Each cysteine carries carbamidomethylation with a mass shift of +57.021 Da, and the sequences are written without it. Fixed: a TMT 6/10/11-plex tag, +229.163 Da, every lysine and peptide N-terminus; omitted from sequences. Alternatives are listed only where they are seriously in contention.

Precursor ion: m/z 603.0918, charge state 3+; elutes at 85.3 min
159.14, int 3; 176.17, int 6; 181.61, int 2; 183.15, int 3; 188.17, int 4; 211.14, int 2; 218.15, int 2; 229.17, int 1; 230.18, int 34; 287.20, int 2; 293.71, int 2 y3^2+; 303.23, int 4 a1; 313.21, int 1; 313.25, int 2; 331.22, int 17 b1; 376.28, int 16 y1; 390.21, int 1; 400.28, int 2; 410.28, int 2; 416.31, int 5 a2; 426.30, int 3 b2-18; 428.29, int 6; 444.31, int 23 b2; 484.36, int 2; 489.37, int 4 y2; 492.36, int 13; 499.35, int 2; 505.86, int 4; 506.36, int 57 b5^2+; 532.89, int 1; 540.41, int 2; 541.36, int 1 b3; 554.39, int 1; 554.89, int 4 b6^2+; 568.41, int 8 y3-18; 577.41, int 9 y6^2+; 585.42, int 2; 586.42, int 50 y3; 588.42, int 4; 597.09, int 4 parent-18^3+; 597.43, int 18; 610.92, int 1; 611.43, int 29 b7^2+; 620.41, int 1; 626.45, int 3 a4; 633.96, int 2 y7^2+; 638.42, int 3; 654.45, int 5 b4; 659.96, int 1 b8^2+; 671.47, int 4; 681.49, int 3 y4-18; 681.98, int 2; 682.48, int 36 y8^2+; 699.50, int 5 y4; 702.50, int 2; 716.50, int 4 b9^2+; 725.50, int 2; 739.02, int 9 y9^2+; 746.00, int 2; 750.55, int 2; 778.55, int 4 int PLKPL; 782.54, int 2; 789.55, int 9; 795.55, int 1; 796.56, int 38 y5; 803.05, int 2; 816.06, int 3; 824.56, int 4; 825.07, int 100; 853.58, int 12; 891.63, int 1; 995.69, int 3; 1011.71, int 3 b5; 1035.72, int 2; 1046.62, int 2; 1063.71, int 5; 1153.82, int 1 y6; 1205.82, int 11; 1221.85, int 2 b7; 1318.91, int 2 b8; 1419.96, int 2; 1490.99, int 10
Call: TLPLKPLPLK
Match confidence: high, 99%
Could also be: none close
Modified residues: only the fixed ones | Elemental formula: C79[13C]12H158N15[15N]3O18 | Monoisotopic mass: 1806.2315 Da | Error: +12.2 ppm | Matched intensity: 53% | Backbone bonds with an ion: 9 of 9 | Protein's organism: Escherichia coli

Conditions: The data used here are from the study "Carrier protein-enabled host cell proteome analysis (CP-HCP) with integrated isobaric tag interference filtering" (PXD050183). The sample originates from Escherichia coli. The sample: strain: DH5-alpha; material: cell lysate digest; medium: LB broth. Peptides were produced with trypsin as the protease. Acquisition details: instrument Orbitrap Fusion, fragmentation HCD.